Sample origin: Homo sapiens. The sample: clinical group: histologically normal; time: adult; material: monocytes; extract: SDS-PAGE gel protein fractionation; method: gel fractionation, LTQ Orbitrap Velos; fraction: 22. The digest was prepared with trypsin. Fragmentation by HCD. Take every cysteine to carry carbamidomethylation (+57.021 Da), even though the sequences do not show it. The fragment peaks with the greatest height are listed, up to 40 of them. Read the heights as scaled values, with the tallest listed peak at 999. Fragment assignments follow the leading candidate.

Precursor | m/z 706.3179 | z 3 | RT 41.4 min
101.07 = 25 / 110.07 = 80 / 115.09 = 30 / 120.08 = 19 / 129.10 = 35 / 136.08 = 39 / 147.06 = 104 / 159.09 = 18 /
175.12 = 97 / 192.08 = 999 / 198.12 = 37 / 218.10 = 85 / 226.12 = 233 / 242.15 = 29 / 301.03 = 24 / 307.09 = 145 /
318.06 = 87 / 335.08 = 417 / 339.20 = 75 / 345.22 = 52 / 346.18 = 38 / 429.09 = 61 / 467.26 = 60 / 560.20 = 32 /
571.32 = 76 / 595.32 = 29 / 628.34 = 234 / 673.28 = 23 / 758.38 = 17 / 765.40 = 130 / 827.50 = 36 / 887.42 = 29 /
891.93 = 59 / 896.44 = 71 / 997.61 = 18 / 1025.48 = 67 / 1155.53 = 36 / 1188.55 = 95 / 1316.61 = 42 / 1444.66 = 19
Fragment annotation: imm. Q (101.07) | imm. H (110.07) | imm. Y (136.08) | a1 (147.06) | y1 (175.12) | internal-PQ-CO (198.12) | internal-PQ (226.12) | internal-QL (242.15) | a2 (307.09) | b2 (335.08) | internal-PQL (339.20) | y3 (345.22) | internal-PQLQ (467.26) | b4 (560.20) | y5 (571.32) | internal-PQLQQ (595.32) | y6 (628.34) | b5 (673.28) | internal-PQLQQY (758.38) | y7 (765.40) | y15²⁺ (891.93) | y8 (896.44) | y9 (1025.48) | y10 (1188.55) | y11 (1316.61) | y12 (1444.66)
Peptide: [+43.0058]-MCPQLQQYEMHGPEGLR
Confidence in the match: 99%
Mods: carbamylation on the N-terminus
Elemental formula: C88H137N27O28S3
Calculated monoisotopic mass: 2115.9289 Da
Precursor mass error: +1.4 ppm
Intensity explained: 60%
Bond coverage: 12 of 16
Species: Homo sapiens
Order taken from the database: M1-C2, P3-Q4, P13-E14, G15-L16